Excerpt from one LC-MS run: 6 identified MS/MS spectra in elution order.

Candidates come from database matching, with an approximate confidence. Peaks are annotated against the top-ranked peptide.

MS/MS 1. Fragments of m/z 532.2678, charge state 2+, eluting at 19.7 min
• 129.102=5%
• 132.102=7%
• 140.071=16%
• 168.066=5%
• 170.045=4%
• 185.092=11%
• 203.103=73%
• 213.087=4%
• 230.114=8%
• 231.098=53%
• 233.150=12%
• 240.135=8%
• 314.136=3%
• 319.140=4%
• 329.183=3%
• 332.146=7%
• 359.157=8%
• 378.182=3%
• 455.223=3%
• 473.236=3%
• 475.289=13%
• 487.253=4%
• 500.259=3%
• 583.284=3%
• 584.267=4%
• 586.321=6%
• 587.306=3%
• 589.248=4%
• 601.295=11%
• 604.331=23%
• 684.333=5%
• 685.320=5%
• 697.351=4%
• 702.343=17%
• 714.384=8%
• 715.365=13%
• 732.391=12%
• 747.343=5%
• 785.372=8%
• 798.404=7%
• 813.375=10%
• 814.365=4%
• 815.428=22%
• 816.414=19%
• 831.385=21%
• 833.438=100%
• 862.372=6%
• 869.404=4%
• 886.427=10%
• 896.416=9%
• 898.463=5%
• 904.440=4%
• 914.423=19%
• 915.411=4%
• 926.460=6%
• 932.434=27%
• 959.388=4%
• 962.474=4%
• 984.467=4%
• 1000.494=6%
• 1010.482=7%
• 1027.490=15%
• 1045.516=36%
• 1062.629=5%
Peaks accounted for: {"y1 +L": 132.102, "y2 +T": 233.150, "y4 +KN": 475.289, "y5 +E": 604.331, "y6 +Q": 732.391, "y7 +T": 833.438, "y8 +E": 962.474, "b2 +TE": 231.098, "b3 +T": 332.146, "b5 +QE": 589.248, "b7 +KN": 831.385, "b8 +T": 932.434, "y3-H2O": 329.183, "y5-H2O": 586.321, "y5-NH3": 587.306, "y6-H2O": 714.384, "y6-NH3": 715.365, "y7-H2O": 815.428, "y7-NH3": 816.414, "y8-NH3 2+": 473.236, "b2-H2O": 213.087, "b3-H2O": 314.136, "b7-H2O": 813.375, "b7-NH3": 814.365, "b8-H2O": 914.423, "b8-NH3": 915.411, "a2": 203.103, "a8": 904.440, "internal-TQ": 230.114, "internal-ETQ": 359.157, "internal-TQEK": 487.253}
Top hit: TETQEKNTL, probability 99%

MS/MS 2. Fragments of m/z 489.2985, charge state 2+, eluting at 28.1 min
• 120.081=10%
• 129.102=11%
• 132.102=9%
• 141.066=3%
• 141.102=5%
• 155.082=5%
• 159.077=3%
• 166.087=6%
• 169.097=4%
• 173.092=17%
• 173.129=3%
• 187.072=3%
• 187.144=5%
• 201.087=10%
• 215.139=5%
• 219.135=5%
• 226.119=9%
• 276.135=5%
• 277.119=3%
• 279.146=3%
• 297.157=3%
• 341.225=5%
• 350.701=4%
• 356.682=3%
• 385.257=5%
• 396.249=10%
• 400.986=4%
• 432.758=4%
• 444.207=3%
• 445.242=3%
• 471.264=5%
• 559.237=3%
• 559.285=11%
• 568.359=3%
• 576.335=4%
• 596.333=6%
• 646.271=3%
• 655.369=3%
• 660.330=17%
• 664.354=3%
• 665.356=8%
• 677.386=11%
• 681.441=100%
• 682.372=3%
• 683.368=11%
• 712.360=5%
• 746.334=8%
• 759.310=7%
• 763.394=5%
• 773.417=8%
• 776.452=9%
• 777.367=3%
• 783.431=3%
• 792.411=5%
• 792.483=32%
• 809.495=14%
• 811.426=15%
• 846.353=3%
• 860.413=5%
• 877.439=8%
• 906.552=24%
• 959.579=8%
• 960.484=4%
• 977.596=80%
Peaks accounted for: {"y1 +L": 132.102, "y3 +PR": 385.257, "y6 +PAK": 681.441, "y6 2+": 341.225, "y7 +Q": 809.495, "y8 +P": 906.552, "b2 +AP": 169.097, "b3 +Q": 297.157, "b3-H2O": 279.146, "a2": 141.102, "p": 977.596}
Top hit: APQPAKPRL, probability 99%

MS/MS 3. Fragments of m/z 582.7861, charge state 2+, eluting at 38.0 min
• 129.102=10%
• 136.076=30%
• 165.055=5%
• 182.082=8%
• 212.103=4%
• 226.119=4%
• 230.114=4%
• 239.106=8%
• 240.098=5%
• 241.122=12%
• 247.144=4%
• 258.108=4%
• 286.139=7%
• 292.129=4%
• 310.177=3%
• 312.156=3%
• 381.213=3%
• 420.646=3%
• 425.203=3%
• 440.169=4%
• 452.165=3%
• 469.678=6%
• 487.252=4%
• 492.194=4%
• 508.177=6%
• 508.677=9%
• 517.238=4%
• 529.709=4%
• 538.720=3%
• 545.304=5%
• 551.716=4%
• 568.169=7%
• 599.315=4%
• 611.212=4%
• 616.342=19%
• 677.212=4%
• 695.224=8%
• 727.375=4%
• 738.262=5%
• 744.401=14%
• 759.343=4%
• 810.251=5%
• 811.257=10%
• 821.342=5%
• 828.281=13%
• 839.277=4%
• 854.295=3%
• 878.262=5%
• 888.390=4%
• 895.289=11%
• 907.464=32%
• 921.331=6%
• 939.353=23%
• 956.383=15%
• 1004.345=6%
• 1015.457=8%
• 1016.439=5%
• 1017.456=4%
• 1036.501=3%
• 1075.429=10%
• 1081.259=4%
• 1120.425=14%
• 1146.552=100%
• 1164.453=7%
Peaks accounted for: {"y4": 545.304, "y5 +A": 616.342, "y6 +Q": 744.401, "y7 +Y": 907.464, "y8 +E": 1036.501, "b2 +QE": 258.108, "b8 2+": 517.238, "y5-NH3": 599.315, "y6-NH3": 727.375, "b2-H2O": 240.098, "b6-NH3": 759.343, "b7-NH3": 888.390, "b8-H2O": 1015.457, "b8-NH3": 1016.439, "a2": 230.114, "immonium Y": 136.076}
Top hit: QEYQAREQL, probability 99%

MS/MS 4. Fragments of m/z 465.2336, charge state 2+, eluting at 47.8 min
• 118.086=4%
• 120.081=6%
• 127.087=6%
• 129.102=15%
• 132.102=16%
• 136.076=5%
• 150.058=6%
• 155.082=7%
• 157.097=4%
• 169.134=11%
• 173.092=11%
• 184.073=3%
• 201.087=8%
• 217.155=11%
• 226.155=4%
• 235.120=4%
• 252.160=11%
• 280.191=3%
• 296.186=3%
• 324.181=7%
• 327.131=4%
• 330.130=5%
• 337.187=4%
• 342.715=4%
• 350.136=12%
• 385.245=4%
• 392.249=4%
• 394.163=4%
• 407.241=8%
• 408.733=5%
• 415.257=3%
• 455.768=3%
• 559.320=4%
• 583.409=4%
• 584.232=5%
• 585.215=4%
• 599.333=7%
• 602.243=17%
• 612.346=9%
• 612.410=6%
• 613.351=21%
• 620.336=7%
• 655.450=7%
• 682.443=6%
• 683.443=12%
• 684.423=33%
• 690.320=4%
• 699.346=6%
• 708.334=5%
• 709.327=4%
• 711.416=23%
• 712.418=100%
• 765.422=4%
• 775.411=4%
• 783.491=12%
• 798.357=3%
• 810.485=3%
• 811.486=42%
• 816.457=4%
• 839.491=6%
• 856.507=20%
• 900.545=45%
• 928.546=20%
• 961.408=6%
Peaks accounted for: {"y1 +L": 132.102, "y4 +GPV": 385.245, "b2 +AE": 201.087, "b3 +E": 330.130, "b6 +SQG": 602.243, "b8 +PV": 798.357, "b6-H2O": 584.232, "b6-NH3": 585.215, "a2": 173.092}
Top hit: AEESQGPVL, probability 90%

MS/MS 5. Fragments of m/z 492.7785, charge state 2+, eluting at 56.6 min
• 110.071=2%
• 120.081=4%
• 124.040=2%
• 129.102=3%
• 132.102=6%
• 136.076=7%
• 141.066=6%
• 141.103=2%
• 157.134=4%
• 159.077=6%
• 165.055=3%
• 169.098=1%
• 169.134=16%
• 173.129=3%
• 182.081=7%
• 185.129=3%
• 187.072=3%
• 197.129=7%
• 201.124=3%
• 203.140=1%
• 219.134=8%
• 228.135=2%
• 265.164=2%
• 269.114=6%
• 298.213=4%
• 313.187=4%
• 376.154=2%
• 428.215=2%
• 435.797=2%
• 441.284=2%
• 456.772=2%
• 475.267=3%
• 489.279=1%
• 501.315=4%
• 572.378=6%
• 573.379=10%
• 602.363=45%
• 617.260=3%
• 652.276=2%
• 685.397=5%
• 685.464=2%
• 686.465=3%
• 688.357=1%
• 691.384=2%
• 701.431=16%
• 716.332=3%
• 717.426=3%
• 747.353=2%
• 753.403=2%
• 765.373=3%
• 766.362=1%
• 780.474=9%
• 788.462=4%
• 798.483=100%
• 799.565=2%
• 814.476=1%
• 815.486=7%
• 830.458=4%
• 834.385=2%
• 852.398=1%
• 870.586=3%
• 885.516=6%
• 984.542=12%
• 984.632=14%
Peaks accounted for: {"y1 +L": 132.102, "y4 +NVR": 501.315, "y5 +T": 602.363, "y6 +V": 701.431, "y7 +P": 798.483, "b2 +GE": 187.072, "y7-H2O": 780.474, "a2": 159.077, "p": 984.542, "internal-PV-CO": 169.134, "internal-VT-CO": 173.129, "internal-PV": 197.129, "internal-VT": 201.124}
Top hit: GEPVTNVRL, probability 99%

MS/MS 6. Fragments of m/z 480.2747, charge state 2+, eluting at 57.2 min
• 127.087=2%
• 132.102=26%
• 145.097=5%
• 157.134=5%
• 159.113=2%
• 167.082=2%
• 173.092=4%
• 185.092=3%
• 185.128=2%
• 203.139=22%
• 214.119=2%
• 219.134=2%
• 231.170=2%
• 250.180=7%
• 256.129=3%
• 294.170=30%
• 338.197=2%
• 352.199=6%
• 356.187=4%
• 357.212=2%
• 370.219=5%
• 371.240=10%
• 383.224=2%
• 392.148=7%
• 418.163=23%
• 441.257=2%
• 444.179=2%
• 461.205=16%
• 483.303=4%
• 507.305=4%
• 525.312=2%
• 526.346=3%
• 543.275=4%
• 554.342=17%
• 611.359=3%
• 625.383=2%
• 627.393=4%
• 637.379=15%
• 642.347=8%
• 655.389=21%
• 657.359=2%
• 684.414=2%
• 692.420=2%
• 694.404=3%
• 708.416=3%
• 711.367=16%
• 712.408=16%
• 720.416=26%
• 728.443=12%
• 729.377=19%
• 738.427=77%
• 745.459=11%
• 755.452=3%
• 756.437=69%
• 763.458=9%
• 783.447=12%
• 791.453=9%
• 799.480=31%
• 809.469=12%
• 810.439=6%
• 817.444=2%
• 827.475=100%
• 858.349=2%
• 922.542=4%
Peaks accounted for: {"y1 +L": 132.102, "y2 +V": 231.170, "b3 +KEV": 357.212, "b5 +GE": 543.275, "b6 +V": 642.347, "b7 +S": 729.377, "b7-H2O": 711.367, "b7-H2O 2+": 356.187, "b8-H2O": 810.439}
Top hit: KEVGEVSVL, probability 90%
Looks chimeric with: NVRIATTAL, charge 2, m/z 479.79; its peaks: y2 203.139, b2 214.119, b3 370.219, b4 483.303, b5 554.342, b6 655.389, y7 745.459, b7 756.437, b8 827.475

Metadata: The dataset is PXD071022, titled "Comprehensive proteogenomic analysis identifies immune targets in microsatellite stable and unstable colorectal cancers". Taxon: Homo sapiens. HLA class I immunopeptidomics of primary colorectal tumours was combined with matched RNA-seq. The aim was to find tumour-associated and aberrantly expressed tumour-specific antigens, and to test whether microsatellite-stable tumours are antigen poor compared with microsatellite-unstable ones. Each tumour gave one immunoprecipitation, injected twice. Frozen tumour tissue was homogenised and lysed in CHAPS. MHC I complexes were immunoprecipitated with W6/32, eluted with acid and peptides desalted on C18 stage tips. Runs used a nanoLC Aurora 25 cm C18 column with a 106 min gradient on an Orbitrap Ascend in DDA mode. The sample: material: primary tumor tissue (colon); clinical group: colorectal adenocarcinoma; extract: HLA class I peptides (W6/32 immunoprecipitation). No protease was used to prepare these peptides. Acquisition instrument: Orbitrap Ascend.